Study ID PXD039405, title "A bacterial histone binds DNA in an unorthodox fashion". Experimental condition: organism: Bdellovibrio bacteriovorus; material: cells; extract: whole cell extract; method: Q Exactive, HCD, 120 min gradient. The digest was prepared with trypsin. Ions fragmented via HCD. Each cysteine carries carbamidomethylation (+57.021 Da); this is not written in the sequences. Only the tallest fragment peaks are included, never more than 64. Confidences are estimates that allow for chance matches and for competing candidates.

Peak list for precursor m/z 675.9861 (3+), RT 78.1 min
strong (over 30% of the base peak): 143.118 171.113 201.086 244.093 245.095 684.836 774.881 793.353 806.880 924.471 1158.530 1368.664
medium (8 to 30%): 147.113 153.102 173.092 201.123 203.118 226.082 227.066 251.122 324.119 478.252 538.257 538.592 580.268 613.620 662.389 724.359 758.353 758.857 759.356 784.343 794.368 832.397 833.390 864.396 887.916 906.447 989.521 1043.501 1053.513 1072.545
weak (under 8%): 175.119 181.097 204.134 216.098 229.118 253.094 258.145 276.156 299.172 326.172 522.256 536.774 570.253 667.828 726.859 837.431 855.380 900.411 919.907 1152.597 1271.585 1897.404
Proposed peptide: GLQDPM[Oxidation]PIDHIDAETTEK
Est. probability: 0.99
Modified residues: oxidation on M6; Precursor mass error: +0.2 ppm; Bond coverage: 12 of 17; Source protein: Electron transfer flavoprotein-ubiquinone oxidoreductase (B9G79_13825, A0A1Z3NAT1); Protein positions: 433-450; Protein's organism: Bdellovibrio bacteriovorus
What each peak is:
143.118,a2
147.113,y1
153.102,b2-H2O
171.113,b2
173.092,int AE-CO
201.086,int AE
201.123,int ID-CO
216.098,int QD-CO
229.118,int ID
244.093,int QD
245.095,int PM[Oxidation]
253.094,int DH
258.145,y2-H2O
276.156,y2
299.172,b3
326.172,int PID
478.252,y4
522.256,y9²⁺
684.836,y12²⁺
758.353,y13²⁺
758.857,y13²⁺ iso1
759.356,y13²⁺ iso2
774.881,y14-CH4SO²⁺
793.353,y7
806.880,y14²⁺
832.397,y15-CH4SO²⁺
864.396,y15²⁺
906.447,y8
919.907,y16-NH3²⁺
1043.501,y9
1158.530,y10
1368.664,y12